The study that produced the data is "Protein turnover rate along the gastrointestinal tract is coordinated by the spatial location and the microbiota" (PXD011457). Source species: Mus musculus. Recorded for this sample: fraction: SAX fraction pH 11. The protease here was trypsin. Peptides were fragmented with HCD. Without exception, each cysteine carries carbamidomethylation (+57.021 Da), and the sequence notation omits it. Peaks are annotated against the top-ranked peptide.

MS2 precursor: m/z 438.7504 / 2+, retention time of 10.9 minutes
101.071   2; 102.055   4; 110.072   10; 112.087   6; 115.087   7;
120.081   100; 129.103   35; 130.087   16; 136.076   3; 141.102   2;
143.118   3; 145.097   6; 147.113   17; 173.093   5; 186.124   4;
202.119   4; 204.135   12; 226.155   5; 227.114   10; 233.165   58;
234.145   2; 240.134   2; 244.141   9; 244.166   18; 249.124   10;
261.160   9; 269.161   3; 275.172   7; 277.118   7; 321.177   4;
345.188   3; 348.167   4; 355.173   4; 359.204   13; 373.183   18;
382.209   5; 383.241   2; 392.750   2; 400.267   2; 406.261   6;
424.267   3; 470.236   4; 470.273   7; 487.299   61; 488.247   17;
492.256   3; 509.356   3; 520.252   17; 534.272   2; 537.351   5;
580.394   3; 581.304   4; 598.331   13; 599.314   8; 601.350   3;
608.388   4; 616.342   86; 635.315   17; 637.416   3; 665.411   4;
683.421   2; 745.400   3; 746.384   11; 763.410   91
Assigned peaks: 120.081 F immonium | 763.410 y6+ | 616.342 y5+ | 487.299 y4+ | 233.165 a2+ | 129.103 y1-H2O+ | 373.183 int. ESR | 244.166 y2+ | 520.252 int. FESR | 147.113 y1+ | 130.087 y1-NH3+ | 598.331 y5-H2O+ | 746.384 y6-NH3+ | 249.124 int. FE-CO | 261.160 b2+ | 244.141 int. SR | 599.314 y5-NH3+ | 277.118 int. FE | 470.273 y4-NH3+ | 112.087 R-NH3 immonium | 382.209 y6++ | 226.155 y2-H2O+ | 355.173 int. ESR-H2O | 470.236 int. ESRP | 102.055 E immonium | 745.400 y6-H2O+ | 400.267 y3+ | 383.241 y3-NH3+
Top candidate: IFESRPK (prob. 0.99)
Precursor mass error: -0.3 ppm | Explained intensity: 77% | Cleavages seen: 6 of 6 | From protein: Glutathione S-transferase theta-3 (Gstt3, Q99L20) | Position in protein: 184-190 | Taxon: Mus musculus | Neutral mass: 875.486 Da | Order not shown by the fragments: none